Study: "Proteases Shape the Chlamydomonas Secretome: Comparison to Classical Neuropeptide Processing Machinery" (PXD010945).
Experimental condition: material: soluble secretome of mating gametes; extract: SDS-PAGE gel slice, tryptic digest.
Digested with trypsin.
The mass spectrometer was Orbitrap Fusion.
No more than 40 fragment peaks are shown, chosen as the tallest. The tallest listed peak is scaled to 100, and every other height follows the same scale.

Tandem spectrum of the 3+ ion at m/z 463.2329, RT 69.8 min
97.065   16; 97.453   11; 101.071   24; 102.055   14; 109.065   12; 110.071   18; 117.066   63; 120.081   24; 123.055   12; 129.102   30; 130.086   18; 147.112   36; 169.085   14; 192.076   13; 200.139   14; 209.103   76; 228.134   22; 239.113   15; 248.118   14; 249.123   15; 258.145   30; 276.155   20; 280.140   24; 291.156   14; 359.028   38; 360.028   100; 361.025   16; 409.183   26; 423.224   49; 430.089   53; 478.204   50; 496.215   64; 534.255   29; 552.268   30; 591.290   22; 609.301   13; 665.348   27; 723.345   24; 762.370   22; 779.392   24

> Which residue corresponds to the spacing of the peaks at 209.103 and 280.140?
The spacing of 71.037 matches alanine (A), whose residue mass is 71.037.

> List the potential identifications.
* AHAESINLEFEK [99%]

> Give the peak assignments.
m/z 147.112: y1 +K
m/z 276.155: y2 +E
m/z 423.224: y3 +F
m/z 552.268: y4 +E
m/z 665.348: y5 +L
m/z 779.392: y6 +N
m/z 209.103: b2 +AH
m/z 280.140: b3 +A
m/z 409.183: b4 +E
m/z 496.215: b5 +S
m/z 609.301: b6 +I
m/z 723.345: b7 +N
m/z 129.102: y1-H2O
m/z 130.086: y1-NH3
m/z 258.145: y2-H2O
m/z 534.255: y4-H2O
m/z 762.370: y6-NH3
m/z 478.204: b5-H2O
m/z 591.290: b6-H2O
m/z 200.139: int. IN-CO
m/z 228.134: int. IN
m/z 102.055: imm E
m/z 110.071: imm H
m/z 120.081: imm F

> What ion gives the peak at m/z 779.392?
The peak at m/z 779.392 belongs to y6, i.e. the last 6 residues (NLEFEK), charge 1+.

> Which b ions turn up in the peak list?
b2, b3, b4, b5, b6 and b7.

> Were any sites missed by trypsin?
None were missed.